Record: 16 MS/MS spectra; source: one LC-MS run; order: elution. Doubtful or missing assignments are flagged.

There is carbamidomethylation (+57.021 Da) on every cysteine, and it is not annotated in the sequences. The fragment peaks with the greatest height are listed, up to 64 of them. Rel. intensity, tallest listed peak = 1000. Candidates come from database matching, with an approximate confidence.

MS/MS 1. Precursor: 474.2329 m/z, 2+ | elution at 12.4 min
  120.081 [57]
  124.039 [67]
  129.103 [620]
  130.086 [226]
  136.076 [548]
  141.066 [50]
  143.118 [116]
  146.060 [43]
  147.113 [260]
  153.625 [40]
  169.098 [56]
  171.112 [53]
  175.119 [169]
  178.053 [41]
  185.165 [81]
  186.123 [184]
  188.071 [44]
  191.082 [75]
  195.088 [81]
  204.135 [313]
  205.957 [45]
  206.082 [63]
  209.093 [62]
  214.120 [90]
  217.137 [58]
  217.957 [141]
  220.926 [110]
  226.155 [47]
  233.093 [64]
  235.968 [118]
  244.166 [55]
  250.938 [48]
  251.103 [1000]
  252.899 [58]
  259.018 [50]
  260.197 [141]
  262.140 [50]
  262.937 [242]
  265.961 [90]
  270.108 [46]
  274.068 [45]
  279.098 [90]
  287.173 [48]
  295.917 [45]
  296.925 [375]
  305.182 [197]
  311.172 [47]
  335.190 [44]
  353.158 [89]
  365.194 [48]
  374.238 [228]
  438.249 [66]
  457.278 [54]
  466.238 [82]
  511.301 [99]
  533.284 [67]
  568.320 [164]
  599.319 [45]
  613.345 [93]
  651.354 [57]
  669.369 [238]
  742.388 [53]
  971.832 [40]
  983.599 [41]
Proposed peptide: DYTGHGIGK
Assignment confidence: high, 95%
Modifications: none
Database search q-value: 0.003
Observed mass: 946.451 Da
Fragment matches: 147.11 y1, 204.14 y2, 374.24 y4, 511.30 y5, 568.32 y6, 669.37 y7, 335.19 y7 2+, 279.10 b2, 129.10 y1-H2O, 130.09 y1-NH3, 186.12 y2-H2O, 651.35 y7-H2O, 251.10 a2, 143.12 int. GI-CO, 171.11 int. GI, 195.09 int. GH, 353.16 int. TGHG, 365.19 int. GHGI, 136.08 imm Y

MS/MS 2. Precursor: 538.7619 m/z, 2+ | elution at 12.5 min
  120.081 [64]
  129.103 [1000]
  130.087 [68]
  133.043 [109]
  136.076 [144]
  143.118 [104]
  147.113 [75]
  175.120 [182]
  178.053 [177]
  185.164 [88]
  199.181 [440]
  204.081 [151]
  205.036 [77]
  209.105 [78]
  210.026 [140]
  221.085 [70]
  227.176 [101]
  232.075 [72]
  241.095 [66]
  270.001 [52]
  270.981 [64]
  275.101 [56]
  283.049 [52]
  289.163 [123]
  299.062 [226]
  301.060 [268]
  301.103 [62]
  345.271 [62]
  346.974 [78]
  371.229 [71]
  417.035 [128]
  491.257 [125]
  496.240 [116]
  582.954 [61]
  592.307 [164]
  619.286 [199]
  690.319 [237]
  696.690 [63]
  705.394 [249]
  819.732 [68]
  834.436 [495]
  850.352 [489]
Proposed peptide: LICASNENR
Assignment confidence: high, 90%
Modifications: only the fixed ones
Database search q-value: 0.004
Observed mass: 1075.509 Da
Fragment matches: 175.12 y1, 289.16 y2, 619.29 y5, 690.32 y6, 850.35 y7, 227.18 b2, 199.18 a2, 133.04 imm C(cam)

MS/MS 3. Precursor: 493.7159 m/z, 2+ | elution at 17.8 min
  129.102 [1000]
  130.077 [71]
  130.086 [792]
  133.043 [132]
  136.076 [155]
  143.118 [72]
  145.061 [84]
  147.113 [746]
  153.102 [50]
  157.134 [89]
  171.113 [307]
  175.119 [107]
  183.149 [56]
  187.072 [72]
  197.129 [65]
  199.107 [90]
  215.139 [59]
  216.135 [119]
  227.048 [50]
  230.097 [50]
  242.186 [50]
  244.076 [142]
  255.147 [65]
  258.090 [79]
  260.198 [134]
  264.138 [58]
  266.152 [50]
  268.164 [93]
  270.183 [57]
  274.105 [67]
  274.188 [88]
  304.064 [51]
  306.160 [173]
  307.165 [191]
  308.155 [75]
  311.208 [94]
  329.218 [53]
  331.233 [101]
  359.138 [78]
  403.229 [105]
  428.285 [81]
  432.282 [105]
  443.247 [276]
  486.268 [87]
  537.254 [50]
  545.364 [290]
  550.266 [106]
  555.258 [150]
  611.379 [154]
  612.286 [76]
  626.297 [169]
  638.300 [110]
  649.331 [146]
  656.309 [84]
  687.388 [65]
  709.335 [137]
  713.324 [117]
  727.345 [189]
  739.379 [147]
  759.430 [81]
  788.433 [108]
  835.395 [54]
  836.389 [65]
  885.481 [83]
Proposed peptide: SGEYM[Oxidation]ERV
Assignment confidence: moderate, 80%
Observed mass: 985.417 Da
Fragment matches: 274.19 y2, 403.23 y3, 550.27 y4, 713.32 y5, 145.06 b2, 274.11 b3, 486.27 y4-CH4SO, 649.33 y5-CH4SO, 835.40 y7-CH4SO, 136.08 imm Y

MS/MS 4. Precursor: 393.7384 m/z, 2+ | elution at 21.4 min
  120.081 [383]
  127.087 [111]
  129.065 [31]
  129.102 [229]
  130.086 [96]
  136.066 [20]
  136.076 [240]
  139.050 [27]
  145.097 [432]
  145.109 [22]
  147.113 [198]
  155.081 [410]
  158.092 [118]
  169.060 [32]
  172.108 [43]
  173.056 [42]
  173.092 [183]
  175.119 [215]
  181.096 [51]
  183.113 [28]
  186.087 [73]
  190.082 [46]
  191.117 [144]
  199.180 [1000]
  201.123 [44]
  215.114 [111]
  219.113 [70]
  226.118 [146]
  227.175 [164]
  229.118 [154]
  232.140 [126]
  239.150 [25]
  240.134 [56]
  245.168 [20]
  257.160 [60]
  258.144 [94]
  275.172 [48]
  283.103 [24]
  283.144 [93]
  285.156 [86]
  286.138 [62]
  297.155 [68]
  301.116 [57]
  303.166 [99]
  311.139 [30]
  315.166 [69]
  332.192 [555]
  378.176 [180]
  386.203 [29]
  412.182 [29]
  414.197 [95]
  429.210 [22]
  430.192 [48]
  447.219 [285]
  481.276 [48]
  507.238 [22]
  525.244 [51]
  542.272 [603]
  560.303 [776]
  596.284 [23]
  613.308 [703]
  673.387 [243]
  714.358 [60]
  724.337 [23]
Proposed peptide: IILDGQK
Assignment confidence: very high, 99%
Modifications: none
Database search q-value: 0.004
Observed mass: 785.462 Da
Fragment matches: 147.11 y1, 275.17 y2, 332.19 y3, 447.22 y4, 560.30 y5, 673.39 y6, 227.18 b2, 129.10 y1-H2O, 130.09 y1-NH3, 257.16 y2-H2O, 258.14 y2-NH3, 315.17 y3-NH3, 429.21 y4-H2O, 430.19 y4-NH3, 199.18 a2, 286.14 int. LDG, 301.12 int. DGQ, 414.20 int. LDGQ

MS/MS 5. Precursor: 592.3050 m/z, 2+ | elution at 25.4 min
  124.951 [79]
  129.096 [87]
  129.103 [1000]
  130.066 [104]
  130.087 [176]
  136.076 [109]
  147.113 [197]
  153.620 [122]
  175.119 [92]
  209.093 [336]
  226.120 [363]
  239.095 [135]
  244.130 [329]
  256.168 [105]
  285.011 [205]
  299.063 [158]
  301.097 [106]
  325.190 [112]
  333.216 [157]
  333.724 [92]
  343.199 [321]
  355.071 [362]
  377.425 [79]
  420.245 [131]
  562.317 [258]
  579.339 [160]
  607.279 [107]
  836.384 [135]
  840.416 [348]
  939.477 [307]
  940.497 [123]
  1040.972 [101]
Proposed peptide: DKVYDAASSVK as its M+1 isotope
Assignment confidence: high, 90%
Modifications: none
Observed mass: 1182.595 Da (M+1 peak)
Fragment matches: 147.11 y1, 333.22 y3, 420.25 y4, 562.32 y6, 840.42 y8, 939.48 y9, 244.13 b2, 343.20 b3, 129.10 y1-H2O, 130.09 y1-NH3, 226.12 b2-H2O, 325.19 b3-H2O, 136.08 imm Y

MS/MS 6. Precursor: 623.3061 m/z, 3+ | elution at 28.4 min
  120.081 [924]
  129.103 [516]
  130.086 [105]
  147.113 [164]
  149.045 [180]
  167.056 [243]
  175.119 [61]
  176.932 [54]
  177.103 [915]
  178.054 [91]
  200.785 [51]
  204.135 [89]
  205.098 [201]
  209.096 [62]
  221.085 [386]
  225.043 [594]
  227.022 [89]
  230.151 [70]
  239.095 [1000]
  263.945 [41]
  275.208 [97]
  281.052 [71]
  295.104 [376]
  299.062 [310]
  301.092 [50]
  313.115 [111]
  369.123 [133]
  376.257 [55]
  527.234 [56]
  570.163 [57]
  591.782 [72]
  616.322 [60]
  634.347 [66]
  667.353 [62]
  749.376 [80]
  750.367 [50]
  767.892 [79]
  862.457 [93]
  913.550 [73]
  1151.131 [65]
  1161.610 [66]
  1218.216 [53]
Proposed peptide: GFENSTAGNKIDEETKK
Assignment confidence: very high, 99%
Modifications: none
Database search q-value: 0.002
Observed mass: 1866.896 Da
Fragment matches: 147.11 y1, 275.21 y2, 376.26 y3, 634.35 y5, 749.38 y6, 862.46 y7, 1161.61 y10, 667.35 y12 2+, 767.89 y14 2+, 205.10 b2, 129.10 y1-H2O, 130.09 y1-NH3, 616.32 y5-H2O, 177.10 a2, 120.08 imm F

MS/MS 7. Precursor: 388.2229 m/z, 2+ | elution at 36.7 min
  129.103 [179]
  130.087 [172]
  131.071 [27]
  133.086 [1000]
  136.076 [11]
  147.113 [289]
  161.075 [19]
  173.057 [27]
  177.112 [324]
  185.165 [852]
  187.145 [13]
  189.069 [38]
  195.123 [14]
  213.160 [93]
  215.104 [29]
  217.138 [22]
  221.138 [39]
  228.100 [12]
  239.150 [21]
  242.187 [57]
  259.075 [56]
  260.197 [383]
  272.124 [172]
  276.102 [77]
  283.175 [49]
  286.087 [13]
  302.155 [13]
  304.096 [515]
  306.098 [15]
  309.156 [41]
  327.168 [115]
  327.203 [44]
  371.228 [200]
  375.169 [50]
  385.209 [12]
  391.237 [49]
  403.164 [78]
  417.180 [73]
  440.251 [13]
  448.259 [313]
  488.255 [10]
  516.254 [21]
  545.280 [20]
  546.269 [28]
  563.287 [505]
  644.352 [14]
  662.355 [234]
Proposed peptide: AAEIMLK
Assignment confidence: low, 40%
Observed mass: 774.431 Da
Fragment matches: 147.11 y1, 260.20 y2, 391.24 y3, 272.12 b3, 385.21 b4, 516.25 b5, 129.10 y1-H2O, 130.09 y1-NH3, 242.19 y2-H2O, 488.26 a5

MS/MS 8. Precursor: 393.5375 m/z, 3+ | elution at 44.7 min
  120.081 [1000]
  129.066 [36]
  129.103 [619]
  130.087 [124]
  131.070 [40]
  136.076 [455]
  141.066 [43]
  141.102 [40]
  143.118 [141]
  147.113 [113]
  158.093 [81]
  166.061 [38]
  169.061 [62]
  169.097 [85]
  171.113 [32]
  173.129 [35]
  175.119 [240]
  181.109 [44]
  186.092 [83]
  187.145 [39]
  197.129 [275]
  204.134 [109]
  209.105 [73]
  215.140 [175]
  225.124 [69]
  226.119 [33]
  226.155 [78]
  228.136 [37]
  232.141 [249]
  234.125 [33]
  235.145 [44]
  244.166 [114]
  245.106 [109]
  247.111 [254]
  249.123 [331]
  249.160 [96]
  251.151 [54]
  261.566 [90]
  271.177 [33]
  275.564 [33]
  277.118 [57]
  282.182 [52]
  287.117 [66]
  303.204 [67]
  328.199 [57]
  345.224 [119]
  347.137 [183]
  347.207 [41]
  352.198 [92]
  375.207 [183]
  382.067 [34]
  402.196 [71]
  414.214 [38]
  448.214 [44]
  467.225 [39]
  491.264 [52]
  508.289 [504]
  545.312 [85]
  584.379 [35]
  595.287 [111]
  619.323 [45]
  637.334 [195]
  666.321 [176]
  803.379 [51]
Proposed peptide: VYIHAFTDGR
Assignment confidence: high, 85%
Modifications: none
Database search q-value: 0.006
Observed mass: 1177.591 Da
Fragment matches: 175.12 y1, 232.14 y2, 448.21 y4, 595.29 y5, 666.32 y6, 803.38 y7, 402.20 y7 2+, 158.09 y1-NH3, 235.15 a2, 414.21 int. YIH, 120.08 imm F, 136.08 imm Y

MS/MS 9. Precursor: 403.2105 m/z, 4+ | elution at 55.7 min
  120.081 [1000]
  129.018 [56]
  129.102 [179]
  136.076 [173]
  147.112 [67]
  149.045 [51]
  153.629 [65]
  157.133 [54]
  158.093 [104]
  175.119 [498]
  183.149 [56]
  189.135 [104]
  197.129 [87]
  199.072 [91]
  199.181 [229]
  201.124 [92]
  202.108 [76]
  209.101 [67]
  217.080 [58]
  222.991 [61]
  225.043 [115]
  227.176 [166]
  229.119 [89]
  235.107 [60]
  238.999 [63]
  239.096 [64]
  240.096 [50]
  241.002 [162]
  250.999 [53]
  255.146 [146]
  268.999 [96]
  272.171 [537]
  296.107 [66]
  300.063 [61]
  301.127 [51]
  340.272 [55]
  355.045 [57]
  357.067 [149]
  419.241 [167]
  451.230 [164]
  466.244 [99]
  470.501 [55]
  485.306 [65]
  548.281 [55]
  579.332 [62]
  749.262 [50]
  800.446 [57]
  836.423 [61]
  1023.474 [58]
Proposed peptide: unassigned
Observed mass: 1608.813 Da

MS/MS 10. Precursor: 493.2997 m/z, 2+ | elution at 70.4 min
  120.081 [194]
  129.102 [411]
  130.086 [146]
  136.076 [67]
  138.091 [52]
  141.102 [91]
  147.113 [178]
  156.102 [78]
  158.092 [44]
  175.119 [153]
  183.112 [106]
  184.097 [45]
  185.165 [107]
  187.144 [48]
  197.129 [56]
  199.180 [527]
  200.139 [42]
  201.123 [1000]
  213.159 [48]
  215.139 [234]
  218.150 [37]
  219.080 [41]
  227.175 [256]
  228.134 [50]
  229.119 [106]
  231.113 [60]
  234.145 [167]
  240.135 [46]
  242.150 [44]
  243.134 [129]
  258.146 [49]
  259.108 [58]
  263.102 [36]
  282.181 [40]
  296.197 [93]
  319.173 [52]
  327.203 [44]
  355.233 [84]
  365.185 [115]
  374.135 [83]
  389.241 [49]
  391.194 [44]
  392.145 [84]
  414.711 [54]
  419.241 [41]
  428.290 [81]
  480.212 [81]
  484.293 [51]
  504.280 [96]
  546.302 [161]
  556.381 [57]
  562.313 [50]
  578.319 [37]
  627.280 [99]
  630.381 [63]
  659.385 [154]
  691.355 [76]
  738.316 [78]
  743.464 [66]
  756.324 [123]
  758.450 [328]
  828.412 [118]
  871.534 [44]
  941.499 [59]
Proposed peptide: LEILQIEK
Assignment confidence: moderate, 65%
Observed mass: 984.585 Da
Fragment matches: 147.11 y1, 389.24 y3, 630.38 y5, 743.46 y6, 243.13 b2, 129.10 y1-H2O, 130.09 y1-NH3, 258.15 y2-H2O, 215.14 a2, 484.29 p-H2O 2+
Probable co-eluting peptide: ILVTLLHEMQKR/3 at m/z 494.29, with 175.12 y1, 227.18 b2, 562.31 y4, 691.36 y5, 828.41 y6, 941.50 y7

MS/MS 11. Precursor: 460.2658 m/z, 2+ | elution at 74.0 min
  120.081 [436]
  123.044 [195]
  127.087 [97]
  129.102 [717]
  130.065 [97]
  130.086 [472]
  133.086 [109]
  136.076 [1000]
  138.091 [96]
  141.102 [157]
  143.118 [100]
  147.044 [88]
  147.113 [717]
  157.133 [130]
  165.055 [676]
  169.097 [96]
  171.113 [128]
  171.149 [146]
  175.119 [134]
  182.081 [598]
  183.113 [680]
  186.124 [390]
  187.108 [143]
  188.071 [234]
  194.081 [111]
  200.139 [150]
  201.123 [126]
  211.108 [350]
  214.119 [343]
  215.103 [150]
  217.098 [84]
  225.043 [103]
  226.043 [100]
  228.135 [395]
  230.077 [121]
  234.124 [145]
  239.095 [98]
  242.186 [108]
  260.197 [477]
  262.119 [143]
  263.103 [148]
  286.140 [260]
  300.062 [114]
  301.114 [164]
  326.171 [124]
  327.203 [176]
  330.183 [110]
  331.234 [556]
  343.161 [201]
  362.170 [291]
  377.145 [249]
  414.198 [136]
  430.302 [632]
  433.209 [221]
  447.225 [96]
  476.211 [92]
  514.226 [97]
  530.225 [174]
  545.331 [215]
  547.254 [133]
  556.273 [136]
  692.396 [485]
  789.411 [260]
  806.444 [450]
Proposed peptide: LNFDVALK
Assignment confidence: very high, 99%
Modifications: none
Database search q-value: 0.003
Observed mass: 918.517 Da
Fragment matches: 147.11 y1, 260.20 y2, 331.23 y3, 430.30 y4, 545.33 y5, 692.40 y6, 806.44 y7, 228.14 b2, 129.10 y1-H2O, 130.09 y1-NH3, 242.19 y2-H2O, 789.41 y7-NH3, 211.11 b2-NH3, 200.14 a2, 286.14 int. DVA, 362.17 int. FDV, 377.15 int. NFD, 433.21 int. FDVA, 476.21 int. NFDV, 120.08 imm F

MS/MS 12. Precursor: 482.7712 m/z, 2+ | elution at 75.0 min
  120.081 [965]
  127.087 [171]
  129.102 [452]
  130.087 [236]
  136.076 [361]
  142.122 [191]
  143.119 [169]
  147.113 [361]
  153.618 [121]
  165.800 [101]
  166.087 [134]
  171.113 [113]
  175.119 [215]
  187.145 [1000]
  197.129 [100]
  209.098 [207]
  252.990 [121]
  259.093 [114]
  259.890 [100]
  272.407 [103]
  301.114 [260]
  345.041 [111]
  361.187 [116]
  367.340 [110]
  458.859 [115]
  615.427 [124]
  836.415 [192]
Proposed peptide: no peptide assigned
Observed mass: 963.528 Da

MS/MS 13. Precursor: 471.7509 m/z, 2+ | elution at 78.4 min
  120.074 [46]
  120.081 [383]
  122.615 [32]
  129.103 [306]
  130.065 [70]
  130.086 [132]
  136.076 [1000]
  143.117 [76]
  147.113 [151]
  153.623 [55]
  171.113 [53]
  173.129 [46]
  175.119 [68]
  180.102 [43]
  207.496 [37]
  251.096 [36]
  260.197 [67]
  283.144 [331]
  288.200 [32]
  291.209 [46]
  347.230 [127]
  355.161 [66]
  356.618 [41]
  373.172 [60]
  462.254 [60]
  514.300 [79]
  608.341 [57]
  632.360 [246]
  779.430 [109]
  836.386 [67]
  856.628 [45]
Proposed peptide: YFGLDSIK
Assignment confidence: very high, 98%
Modifications: none
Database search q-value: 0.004
Observed mass: 941.487 Da
Fragment matches: 147.11 y1, 260.20 y2, 347.23 y3, 462.25 y4, 632.36 y6, 779.43 y7, 129.10 y1-H2O, 130.09 y1-NH3, 283.14 a2, 143.12 int. GL-CO, 171.11 int. GL, 373.17 int. GLDS, 120.08 imm F, 136.08 imm Y

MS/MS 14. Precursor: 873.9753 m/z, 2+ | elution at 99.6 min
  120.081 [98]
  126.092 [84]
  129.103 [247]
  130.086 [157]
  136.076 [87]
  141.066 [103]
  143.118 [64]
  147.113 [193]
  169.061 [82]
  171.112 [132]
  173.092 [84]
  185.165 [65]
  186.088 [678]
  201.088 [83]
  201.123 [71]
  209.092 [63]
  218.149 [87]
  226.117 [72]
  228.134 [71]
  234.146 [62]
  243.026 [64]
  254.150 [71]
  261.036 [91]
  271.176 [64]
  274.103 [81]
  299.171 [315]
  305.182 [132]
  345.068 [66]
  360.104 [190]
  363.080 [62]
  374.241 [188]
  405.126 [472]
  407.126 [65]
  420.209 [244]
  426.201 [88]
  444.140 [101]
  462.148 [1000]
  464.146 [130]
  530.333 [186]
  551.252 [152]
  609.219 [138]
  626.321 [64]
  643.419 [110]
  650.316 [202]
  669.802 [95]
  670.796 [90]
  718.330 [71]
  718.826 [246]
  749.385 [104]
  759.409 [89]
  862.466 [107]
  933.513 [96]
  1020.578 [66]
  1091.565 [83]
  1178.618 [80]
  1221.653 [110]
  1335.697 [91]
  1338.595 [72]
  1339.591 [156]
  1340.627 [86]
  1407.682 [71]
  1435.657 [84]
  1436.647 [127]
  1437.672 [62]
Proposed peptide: ANILNSNFTEIGVGVAK
Assignment confidence: very high, 99%
Modifications: none
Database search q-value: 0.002
Observed mass: 1745.936 Da
Fragment matches: 147.11 y1, 218.15 y2, 374.24 y4, 530.33 y6, 643.42 y7, 1020.58 y10, 1221.65 y12, 1335.70 y13, 186.09 b2, 299.17 b3, 129.10 y1-H2O, 130.09 y1-NH3, 201.12 y2-NH3, 169.06 b2-NH3, 271.18 a3, 228.13 int. GVA, 120.08 imm F

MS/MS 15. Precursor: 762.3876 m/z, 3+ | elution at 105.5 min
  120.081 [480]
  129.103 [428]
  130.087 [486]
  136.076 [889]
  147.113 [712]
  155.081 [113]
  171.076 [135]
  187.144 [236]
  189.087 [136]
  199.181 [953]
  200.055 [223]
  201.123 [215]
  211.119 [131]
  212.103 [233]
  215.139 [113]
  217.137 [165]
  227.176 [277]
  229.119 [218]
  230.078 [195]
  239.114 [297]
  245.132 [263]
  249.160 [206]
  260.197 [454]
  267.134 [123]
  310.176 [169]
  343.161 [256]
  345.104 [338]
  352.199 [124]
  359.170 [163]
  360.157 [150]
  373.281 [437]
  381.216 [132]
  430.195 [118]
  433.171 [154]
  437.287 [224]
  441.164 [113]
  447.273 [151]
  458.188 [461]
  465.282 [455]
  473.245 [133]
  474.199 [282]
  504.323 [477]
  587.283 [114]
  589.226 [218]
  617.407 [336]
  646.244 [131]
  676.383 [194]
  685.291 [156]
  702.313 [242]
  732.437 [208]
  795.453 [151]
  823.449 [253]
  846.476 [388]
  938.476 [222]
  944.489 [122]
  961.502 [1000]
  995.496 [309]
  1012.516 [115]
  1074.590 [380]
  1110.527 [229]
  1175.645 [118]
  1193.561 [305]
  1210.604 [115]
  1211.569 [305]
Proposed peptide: unknown
Observed mass: 2284.141 Da

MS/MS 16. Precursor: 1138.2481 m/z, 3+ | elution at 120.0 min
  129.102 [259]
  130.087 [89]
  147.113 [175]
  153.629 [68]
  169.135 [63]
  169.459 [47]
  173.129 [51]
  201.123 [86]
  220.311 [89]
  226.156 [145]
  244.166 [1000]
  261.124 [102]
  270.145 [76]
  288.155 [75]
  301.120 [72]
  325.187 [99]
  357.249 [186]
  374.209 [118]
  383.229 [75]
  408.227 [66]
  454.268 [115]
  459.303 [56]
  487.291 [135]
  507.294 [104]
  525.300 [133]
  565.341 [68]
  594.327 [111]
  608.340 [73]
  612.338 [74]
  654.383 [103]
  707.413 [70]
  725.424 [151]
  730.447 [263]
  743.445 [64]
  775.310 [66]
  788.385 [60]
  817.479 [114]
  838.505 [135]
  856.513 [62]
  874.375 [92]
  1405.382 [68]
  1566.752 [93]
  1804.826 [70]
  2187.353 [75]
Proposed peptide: unknown
Observed mass: 3411.722 Da

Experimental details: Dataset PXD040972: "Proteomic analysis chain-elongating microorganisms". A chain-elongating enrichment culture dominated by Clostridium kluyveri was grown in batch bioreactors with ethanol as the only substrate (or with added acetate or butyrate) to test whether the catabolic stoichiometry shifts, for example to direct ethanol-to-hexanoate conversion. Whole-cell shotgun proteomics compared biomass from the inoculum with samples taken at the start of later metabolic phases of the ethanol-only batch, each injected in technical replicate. Conditions of this sample: organism: Clostridium kluyveri-dominated enrichment culture; material: cell pellet; medium: mineral medium. The proteins underwent trypsin digestion. Recorded with HCD fragmentation (instrument: Q Exactive).